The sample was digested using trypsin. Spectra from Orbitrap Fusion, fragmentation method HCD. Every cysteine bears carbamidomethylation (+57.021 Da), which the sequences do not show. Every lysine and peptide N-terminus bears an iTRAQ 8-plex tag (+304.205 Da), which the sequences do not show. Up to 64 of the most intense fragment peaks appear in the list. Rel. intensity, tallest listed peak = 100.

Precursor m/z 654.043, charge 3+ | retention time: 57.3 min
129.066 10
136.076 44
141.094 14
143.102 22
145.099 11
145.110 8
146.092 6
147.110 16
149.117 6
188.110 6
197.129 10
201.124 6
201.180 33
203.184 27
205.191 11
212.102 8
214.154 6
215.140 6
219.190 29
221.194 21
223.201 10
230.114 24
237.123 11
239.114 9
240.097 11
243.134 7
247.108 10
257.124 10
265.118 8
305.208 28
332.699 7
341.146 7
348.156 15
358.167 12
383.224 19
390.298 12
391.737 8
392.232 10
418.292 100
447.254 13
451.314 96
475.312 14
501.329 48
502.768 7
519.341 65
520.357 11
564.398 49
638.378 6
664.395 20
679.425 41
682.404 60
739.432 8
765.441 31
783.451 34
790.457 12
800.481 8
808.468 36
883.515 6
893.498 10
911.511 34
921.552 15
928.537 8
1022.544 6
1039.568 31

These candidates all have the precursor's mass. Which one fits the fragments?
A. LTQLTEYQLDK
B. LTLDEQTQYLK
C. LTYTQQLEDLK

C

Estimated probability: 99%
Peak labels: imm(Y) = 136.076, TQ-H2O internal = 212.102, TQ internal = 230.114, TY-CO internal = 237.123, LE internal = 243.134, TY-H2O internal = 247.108, QQ internal = 257.124, TY internal = 265.118, a1 = 390.298, b1 = 418.292, y1 = 451.314, b2-H2O = 501.329, b2 = 519.341, y2 = 564.398, b3-H2O = 664.395, y3 = 679.425, b3 = 682.404, b4-H2O = 765.441, b4 = 783.451, y4-H2O = 790.457, y4 = 808.468, a5 = 883.515, b5-H2O = 893.498, b5 = 911.511, y5 = 921.552, b6-NH3 = 1022.544, b6 = 1039.568